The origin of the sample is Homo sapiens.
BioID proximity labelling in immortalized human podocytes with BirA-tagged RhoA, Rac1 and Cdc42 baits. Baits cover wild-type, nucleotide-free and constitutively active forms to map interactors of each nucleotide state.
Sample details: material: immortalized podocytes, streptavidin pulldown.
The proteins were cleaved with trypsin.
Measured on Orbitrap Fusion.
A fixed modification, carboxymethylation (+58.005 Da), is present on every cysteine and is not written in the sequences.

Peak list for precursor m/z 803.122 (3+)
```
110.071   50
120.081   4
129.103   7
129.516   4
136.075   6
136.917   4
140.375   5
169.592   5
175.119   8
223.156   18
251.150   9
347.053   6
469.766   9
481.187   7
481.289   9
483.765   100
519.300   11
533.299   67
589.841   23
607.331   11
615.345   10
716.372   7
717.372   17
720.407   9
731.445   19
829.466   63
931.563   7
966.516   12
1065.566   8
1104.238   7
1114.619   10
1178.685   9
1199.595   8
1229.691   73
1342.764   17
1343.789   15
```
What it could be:
* RLCTLALHVLPNSSIGILATTR: fairly confident, 90%
PTMs: only the fixed ones
Formula: C105H183N31O31S
Calculated mass: 2406.3417 Da
Matched intensity: 77%
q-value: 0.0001
Source protein: Nucleolar complex protein 3 homolog (NOC3L, Q8WTT2)
Residues: 629-650
Organism: Homo sapiens
What each peak is: {"b8++": 483.765, "y12": 1229.691, "b9++": 533.299, "b7": 829.466, "immonium H": 110.071, "b10++": 589.841, "y7": 731.445, "internal LH-CO": 223.156, "y13": 1342.764, "b8": 966.516, "y11-H2O": 1114.619, "y12++": 615.345, "b10": 1178.685, "internal LH": 251.150, "y1": 175.119, "b6": 716.372, "y9": 931.563}